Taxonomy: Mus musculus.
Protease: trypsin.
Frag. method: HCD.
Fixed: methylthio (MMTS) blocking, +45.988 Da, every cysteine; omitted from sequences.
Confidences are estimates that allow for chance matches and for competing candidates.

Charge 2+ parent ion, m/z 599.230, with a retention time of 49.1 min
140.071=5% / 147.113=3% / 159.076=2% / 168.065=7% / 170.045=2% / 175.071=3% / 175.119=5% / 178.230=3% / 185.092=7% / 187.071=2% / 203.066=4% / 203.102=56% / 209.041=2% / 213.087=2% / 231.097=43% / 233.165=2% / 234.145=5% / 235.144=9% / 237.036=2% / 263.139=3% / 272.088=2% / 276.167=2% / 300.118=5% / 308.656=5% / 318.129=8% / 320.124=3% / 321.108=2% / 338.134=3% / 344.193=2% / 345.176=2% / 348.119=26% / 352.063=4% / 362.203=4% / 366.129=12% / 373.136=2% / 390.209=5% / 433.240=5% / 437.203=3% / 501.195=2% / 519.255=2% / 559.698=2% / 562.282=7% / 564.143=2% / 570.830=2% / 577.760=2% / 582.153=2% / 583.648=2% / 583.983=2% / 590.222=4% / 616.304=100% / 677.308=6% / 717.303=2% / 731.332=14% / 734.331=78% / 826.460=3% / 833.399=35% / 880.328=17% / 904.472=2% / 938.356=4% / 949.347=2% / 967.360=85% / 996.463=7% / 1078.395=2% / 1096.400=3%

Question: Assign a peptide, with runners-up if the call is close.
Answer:
1. TESCDPENTR (99%)

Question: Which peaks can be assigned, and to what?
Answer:
mz,ion
175.119,y1+
203.102,a2+
209.041,SC-CO internal
213.087,b2-H2O+
231.097,b2+
237.036,SC internal
276.167,y2+
300.118,b3-H2O+
308.656,y5++
318.129,b3+
352.063,SCD internal
390.209,y3+
519.255,y4+
564.143,b5-H2O+
582.153,b5+
590.222,p-H2O++
616.304,y5+
731.332,y6+
880.328,y7+
949.347,y8-H2O+
967.360,y8+
1078.395,y9-H2O+
1096.400,y9+

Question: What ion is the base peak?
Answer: The peak at m/z 616.304 comes from y5+, that is, the last 5 residues (PENTR), charge 1+.

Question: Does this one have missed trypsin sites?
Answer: It has none.

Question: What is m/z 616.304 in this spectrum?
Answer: That's y5+ at m/z 616.304, in other words the last 5 residues (PENTR), charge 1+.